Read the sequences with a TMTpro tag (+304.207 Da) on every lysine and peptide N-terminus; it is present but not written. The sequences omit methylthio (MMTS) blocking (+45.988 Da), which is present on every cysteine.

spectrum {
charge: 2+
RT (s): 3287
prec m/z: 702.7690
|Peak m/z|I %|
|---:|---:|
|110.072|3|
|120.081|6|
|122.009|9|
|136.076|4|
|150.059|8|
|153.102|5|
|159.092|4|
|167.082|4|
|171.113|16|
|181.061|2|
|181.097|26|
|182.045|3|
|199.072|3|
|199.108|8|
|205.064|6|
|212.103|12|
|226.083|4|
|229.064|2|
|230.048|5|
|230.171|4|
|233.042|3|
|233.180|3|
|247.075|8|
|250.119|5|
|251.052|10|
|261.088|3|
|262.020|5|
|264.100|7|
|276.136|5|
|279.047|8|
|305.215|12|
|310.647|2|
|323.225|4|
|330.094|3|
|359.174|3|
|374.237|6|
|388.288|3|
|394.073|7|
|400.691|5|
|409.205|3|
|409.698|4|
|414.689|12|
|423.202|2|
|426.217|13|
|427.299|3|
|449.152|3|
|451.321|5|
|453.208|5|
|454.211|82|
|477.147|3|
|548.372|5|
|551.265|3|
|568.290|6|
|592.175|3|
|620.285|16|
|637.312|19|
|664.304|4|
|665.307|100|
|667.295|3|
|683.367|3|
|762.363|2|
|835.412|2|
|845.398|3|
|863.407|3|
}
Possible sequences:
1. CPNPTCENM (confident, 99%)
Molecular formula: C48[13C]7H90N12[15N]2O18S5 | Precursor error: -7.3 ppm | Intensity explained: 64% | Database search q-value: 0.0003 | From protein: RNA-binding protein FUS (FUS, P35637) | Position in protein: 428-436 | Observed mass: 1403.523 Da | Order not shown by the fragments: C6-E7
Assignments:
150.059	y1
171.113	internal-PT-CO
181.097	internal-PT-H2O
199.108	internal-PT
212.103	internal-PN
233.042	internal-TC-H2O
247.075	y2-NH3
251.052	internal-TC
264.100	y2
279.047	internal-CE
305.215	intact tag
426.217	a1
454.211	b1
477.147	internal-PTCE
551.265	b2
637.312	a3
665.307	b3
762.363	b4
835.412	a5
845.398	b5-H2O
863.407	b5

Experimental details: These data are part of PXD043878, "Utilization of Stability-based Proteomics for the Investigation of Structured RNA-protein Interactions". Sample organism: Homo sapiens. Cleavage enzyme: trypsin. These are HCD spectra acquired on Orbitrap Exploris 480.